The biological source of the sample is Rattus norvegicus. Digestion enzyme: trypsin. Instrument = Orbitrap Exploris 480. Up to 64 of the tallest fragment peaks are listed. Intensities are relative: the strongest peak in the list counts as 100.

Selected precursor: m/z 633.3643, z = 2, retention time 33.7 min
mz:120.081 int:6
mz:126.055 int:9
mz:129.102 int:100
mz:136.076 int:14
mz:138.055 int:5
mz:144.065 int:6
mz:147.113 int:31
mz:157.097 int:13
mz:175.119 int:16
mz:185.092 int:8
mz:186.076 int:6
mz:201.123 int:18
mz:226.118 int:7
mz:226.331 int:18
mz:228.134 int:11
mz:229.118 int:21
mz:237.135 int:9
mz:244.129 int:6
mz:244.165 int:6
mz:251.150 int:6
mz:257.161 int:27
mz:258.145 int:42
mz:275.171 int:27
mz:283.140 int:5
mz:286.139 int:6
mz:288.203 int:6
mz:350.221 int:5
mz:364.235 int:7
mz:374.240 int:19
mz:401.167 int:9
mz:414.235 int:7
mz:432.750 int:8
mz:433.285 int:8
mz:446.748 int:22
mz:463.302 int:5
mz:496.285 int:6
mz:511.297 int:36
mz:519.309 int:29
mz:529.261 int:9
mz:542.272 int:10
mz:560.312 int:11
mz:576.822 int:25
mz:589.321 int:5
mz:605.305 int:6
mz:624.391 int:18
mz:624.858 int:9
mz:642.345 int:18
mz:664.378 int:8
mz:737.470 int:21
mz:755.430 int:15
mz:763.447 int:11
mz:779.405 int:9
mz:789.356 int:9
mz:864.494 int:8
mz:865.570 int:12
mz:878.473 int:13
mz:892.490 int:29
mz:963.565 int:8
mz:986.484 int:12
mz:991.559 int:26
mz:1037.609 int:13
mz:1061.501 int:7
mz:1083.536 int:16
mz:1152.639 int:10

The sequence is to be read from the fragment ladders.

The precursor sits at m/z 633.3643 with charge 2+, so the neutral mass is 1264.714 Da.

y series, C-terminal residue first, counted from water plus a proton (19.018):
y1 147.113: +128.095 = K
y2 275.171: +128.058 = Q
y3 374.240: +99.069 = V
y4 511.297: +137.057 = H
y6 737.470: +226.173 = tentatively L/I + L/I
y7 865.570: +128.100 = K
y9 1037.609: +172.039 = a mass that would fit D + G
y10 1152.639: +115.030 = D
What is left from the last y ion to MH+: 113.08 = L/I

b-ion series, N-terminus onward, starting at 1.007 (a proton):
b2 229.118: +228.111 = a mass that would fit D + L/I, or E + V, or M + P
b3 286.139: +57.021 = G
b4 401.167: +115.028 = D
b5 529.261: +128.094 = K
b6 642.345: +113.084 = L/I
b7 755.430: +113.085 = L/I
b8 892.490: +137.060 = H
b9 991.559: +99.069 = V
From the last b ion up to MH+ less water: 256.15 = a mass that would fit K + Q

Peptide matched to the spectrum: LDGDKLIHVQK, computed mass 1264.714 Da. Telling L from I takes more than these masses.

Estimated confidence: 0.99
Fragment assignments: {"y1": 147.113, "y2": 275.171, "y3": 374.240, "y4": 511.297, "y6": 737.470, "y7": 865.570, "y7(2+)": 433.285, "y9": 1037.609, "y9(2+)": 519.309, "y10": 1152.639, "y10(2+)": 576.822, "b2": 229.118, "b3": 286.139, "b4": 401.167, "b5": 529.261, "b6": 642.345, "b7": 755.430, "b8": 892.490, "b8(2+)": 446.748, "b9": 991.559, "b9(2+)": 496.285, "b10(2+)": 560.312, "y1-H2O": 129.102, "y2-H2O": 257.161, "y8-NH3": 963.565, "a2": 201.123, "a3": 258.145, "a8": 864.494, "VQ internal": 228.134, "HV internal": 237.135, "DK internal": 244.129, "IH internal": 251.150, "IHV internal": 350.221, "LIH internal": 364.235, "GDKL internal": 414.235, "LIHV internal": 463.302}